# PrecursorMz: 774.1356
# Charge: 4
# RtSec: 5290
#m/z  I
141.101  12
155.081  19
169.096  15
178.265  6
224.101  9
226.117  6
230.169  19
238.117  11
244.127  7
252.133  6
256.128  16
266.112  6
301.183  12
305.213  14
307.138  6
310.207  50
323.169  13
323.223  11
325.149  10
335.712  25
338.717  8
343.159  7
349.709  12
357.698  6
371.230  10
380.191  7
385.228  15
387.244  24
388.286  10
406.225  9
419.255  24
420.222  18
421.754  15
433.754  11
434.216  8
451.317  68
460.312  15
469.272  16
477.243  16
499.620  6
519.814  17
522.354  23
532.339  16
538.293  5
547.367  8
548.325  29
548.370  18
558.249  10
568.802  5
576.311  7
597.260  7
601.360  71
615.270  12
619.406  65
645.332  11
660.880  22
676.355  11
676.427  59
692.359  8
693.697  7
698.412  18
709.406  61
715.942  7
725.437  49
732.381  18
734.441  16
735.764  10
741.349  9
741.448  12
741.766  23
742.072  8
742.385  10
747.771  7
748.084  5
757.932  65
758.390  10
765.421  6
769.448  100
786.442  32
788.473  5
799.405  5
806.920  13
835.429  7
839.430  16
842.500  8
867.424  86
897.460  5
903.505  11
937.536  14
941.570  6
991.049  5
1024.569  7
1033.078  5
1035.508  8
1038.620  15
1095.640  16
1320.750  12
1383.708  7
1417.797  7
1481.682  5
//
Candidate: [TMTpro]-NLS[Phospho]PAPASSSQGPPPQGPVS[Phospho]PGPAK[TMTpro]
Confidence in the match: 0.99
Not ruled out: n/a
PTMs: a TMTpro tag on the N-terminus, phosphorylation on S3, phosphorylation on S20 and a TMTpro tag on K25 | Chemical formula: C117[13C]14H213N31[15N]4O46P2 | Monoisotopic mass: 3092.5230 Da | Error: -3.1 ppm | Bonds covered: 13 of 24
Fragment annotation: int(PA-CO) = 141.101; int(GP) = 155.081; int(PA) = 169.096; int(PQ) = 226.117; int(PAS-H2O) = 238.117; int(GPP) = 252.133; int(PAS) = 256.128; cleaved tag = 305.213; y3²⁺ = 310.207; int(PPQ) = 323.169; y4²⁺ = 338.717; int(PASS) = 343.159; int(QGPP) = 380.191; y5²⁺ = 387.244; b1 = 419.255; int(PPPQ) = 420.222; y6-H3PO4²⁺ = 421.754; y1 = 451.317; int(PPPQG) = 477.243; y8-H3PO4²⁺ = 519.814; y2 = 522.354; b2 = 532.339; y9-H3PO4²⁺ = 548.325; int(PASSSQ) = 558.249; y8²⁺ = 568.802; int(PPQGPV) = 576.311; b3-H3PO4 = 601.360; y3 = 619.406; y11-H3PO4²⁺ = 660.880; y4 = 676.427; b4-H3PO4 = 698.412; y12-H3PO4²⁺ = 709.406; y13-H3PO4²⁺ = 757.932; y12²⁺ = 758.390; b5-H3PO4 = 769.448; y14-H3PO4²⁺ = 786.442; y13²⁺ = 806.920; y14²⁺ = 835.429; a5 = 839.430; y6-H3PO4 = 842.500; b5 = 867.424; b7-H3PO4 = 937.536; y7-H3PO4 = 941.570; b8-H3PO4 = 1024.569; b7 = 1035.508; y8-H3PO4 = 1038.620; y9-H3PO4 = 1095.640; y11-H3PO4 = 1320.750; b12-H3PO4 = 1383.708; y12-H3PO4 = 1417.797; b12 = 1481.682

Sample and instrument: Recorded for this sample: fraction: 5. The proteins had been digested by trypsin. Fragmentation: HCD.